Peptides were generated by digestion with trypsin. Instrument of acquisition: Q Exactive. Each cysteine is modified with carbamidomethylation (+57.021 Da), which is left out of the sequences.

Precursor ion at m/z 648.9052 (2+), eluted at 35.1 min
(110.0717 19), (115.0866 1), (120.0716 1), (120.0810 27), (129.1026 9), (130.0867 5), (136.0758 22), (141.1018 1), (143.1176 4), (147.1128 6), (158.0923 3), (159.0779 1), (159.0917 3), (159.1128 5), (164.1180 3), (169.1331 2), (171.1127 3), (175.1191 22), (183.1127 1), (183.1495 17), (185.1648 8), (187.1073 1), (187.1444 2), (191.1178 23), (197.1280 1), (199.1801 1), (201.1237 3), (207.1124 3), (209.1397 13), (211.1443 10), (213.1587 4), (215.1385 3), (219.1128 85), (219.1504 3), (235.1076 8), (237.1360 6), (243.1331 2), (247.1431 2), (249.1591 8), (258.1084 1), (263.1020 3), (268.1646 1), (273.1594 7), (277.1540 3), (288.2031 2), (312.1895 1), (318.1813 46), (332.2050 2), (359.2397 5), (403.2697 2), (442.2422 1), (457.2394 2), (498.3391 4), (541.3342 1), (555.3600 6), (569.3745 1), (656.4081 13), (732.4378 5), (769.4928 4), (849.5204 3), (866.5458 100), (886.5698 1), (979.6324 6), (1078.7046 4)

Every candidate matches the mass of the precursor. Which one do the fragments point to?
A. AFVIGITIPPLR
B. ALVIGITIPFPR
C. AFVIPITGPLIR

C, AFVIPITGPLIR.

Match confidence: almost certain
Matched peaks:
y1	175.12
y2	288.20
y4	498.34
y5	555.36
y6	656.41
y7	769.49
y8	866.55
y9	979.63
y10	1078.70
b2	219.11
b3	318.18
y1-NH3	158.09
y8-NH3	849.52
a2	191.12
internal TG	159.08
internal IP-CO	183.15
internal VI-CO	185.16
internal IT-CO	187.14
internal IT-H2O	197.13
internal IP	211.14
internal VI	213.16
internal IT	215.14
internal FV-CO	219.15
internal FV	247.14
internal GPL	268.16
internal PIT	312.19
imm. F	120.08